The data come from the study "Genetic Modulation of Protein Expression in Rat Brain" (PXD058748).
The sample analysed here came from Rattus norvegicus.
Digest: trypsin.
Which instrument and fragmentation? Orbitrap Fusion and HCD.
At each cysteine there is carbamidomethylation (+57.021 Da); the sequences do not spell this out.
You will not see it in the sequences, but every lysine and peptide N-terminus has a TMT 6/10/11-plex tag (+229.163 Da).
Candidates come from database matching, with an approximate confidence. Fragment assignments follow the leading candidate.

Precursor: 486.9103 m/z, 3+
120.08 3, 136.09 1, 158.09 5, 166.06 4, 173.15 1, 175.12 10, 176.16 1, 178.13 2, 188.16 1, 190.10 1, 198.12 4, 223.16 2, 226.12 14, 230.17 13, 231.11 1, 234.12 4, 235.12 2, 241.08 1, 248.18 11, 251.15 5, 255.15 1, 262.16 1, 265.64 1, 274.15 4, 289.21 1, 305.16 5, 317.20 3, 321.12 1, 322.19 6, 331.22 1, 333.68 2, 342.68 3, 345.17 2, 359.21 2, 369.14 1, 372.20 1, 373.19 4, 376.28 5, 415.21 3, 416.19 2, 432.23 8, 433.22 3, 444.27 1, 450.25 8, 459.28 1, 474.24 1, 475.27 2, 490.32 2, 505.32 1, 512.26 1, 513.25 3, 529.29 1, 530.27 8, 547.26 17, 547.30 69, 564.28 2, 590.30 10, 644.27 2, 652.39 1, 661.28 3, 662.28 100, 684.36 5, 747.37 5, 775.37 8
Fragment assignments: 175.12 [y(1)], 322.19 [y(2)], 450.25 [y(3)], 547.30 [y(4)], 274.15 [y(4)(2+)], 684.36 [y(5)], 342.68 [y(5)(2+)], 317.20 [b(1)], 432.23 [b(2)], 547.26 [b(3)], 662.28 [b(4)], 775.37 [b(5)], 158.09 [y(1)-17], 305.16 [y(2)-17], 433.22 [y(3)-17], 529.29 [y(4)-18], 530.27 [y(4)-17], 265.64 [y(4)-17(2+)], 644.27 [b(4)-18], 289.21 [a(1)], 747.37 [a(5)], 198.12 [int PQ-28], 223.16 [int IH-28], 226.12 [int PQ], 235.12 [int HP], 251.15 [int IH], 373.19 [int PQF], 120.08 [F immonium], 230.17 [cleaved tag]
Candidate: SDDDIHPQFR
Chance of being right: 99%
Modified residues: only the fixed ones | Calculated mass: 1457.7102 Da | Precursor error: -0.8 ppm | Explained intensity: 80% | Observed mass: 1457.709 Da | Order taken from the database: none